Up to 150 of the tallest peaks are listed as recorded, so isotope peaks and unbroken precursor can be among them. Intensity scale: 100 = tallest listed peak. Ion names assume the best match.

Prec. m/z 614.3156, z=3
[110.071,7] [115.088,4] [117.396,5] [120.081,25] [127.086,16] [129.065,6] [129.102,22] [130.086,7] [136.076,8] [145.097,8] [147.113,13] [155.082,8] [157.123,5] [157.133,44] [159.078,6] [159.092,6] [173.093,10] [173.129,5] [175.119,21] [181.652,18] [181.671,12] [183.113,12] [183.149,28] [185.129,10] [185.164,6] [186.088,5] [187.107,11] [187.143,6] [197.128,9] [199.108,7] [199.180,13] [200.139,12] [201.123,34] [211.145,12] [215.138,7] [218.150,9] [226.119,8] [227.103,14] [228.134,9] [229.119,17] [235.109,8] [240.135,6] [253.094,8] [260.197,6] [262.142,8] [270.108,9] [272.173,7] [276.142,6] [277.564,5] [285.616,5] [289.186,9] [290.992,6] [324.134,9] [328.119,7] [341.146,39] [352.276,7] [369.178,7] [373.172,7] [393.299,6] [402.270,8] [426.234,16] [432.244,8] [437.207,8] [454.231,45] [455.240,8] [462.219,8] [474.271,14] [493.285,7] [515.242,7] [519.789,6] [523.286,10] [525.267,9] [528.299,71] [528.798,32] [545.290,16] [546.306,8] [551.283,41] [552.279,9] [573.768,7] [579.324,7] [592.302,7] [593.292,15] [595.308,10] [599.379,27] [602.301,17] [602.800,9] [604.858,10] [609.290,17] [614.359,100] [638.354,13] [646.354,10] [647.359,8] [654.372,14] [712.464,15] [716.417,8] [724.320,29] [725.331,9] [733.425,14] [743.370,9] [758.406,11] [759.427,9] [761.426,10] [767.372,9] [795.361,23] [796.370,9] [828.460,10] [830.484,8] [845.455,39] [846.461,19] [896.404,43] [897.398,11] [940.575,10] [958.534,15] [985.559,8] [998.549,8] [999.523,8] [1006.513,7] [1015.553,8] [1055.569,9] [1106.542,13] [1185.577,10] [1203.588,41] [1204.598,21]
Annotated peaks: 147.11 [y1], 262.14 [y2], 462.22 [y4], 609.29 [y5], 724.32 [y6], 795.36 [y7], 896.40 [y8], 1106.54 [y10], 1203.59 [y11], 602.30 [y11^2+], 185.13 [b2], 525.27 [b5], 638.35 [b6], 129.10 [y1-H2O], 130.09 [y1-NH3], 373.17 [y3-H2O], 1185.58 [y11-H2O], 593.29 [y11-H2O^2+], 157.13 [a2], 341.15 [internal PEN], 454.23 [internal IPEN], 551.28 [internal PENLP], 595.31 [internal PPLTAD], 120.08 [F immonium], 602.80 [y11^2+ 13C], 796.37 [y7 13C], 1204.60 [y11 13C]
Best candidate: AIPENLPPLTADFAEDK
Match confidence: 0.99
Close rivals: none found
Elemental formula: C83H129N19O28; Calculated monoisotopic mass: 1839.9254 Da; Error: -0.3 ppm; Bond coverage: 11 of 16; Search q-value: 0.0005; Protein's organism: Bos taurus; Observed mass: 1839.925 Da; Termini: one end was not made by the enzyme; Stretches of unproven order: A1-I2, P3-N5, P8-L9, A14-E15

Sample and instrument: The sample material stems from Mycobacterium tuberculosis H37Rv. For digestion, trypsin was used. The measurements were made on Orbitrap Eclipse.